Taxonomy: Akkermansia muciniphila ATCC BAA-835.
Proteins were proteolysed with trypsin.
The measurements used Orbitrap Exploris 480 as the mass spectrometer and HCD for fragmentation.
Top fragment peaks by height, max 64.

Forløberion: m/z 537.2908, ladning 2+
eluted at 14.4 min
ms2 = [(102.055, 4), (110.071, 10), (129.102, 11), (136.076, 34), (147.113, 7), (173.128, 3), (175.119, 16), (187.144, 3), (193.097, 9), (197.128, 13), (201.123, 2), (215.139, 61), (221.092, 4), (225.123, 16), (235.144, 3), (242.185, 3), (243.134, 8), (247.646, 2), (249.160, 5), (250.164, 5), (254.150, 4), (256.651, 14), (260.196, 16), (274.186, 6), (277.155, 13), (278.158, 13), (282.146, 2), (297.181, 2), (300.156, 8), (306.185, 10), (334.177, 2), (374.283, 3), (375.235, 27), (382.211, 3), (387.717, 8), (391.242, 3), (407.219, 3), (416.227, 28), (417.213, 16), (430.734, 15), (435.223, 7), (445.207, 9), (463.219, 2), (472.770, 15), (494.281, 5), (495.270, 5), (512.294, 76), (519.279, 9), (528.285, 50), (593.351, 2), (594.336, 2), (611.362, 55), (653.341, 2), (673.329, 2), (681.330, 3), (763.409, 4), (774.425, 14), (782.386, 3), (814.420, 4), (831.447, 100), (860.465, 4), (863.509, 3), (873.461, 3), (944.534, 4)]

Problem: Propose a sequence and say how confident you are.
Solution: ELGYVHTVR
Confidence: 99%

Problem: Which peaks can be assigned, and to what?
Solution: 175.119 (y1) | 274.186 (y2) | 375.235 (y3) | 512.294 (y4) | 256.651 (y4++) | 611.362 (y5) | 306.185 (y5++) | 774.425 (y6) | 387.717 (y6++) | 831.447 (y7) | 416.227 (y7++) | 944.534 (y8) | 472.770 (y8++) | 243.134 (b2) | 300.156 (b3) | 463.219 (b4) | 494.281 (y4-H2O) | 495.270 (y4-NH3) | 247.646 (y4-H2O++) | 593.351 (y5-H2O) | 594.336 (y5-NH3) | 297.181 (y5-H2O++) | 814.420 (y7-NH3) | 407.219 (y7-H2O++) | 225.123 (b2-H2O) | 282.146 (b3-H2O) | 445.207 (b4-H2O) | 681.330 (b6-H2O) | 782.386 (b7-H2O) | 102.055 (a1) | 215.139 (a2) | 435.223 (a4) | 528.285 (precursor-H2O++) | 173.128 (internal TV-CO) | 193.097 (internal GY-CO) | 201.123 (internal TV) | 221.092 (internal GY) | 334.177 (internal LGY) | 110.071 (immonium H) | 136.076 (immonium Y)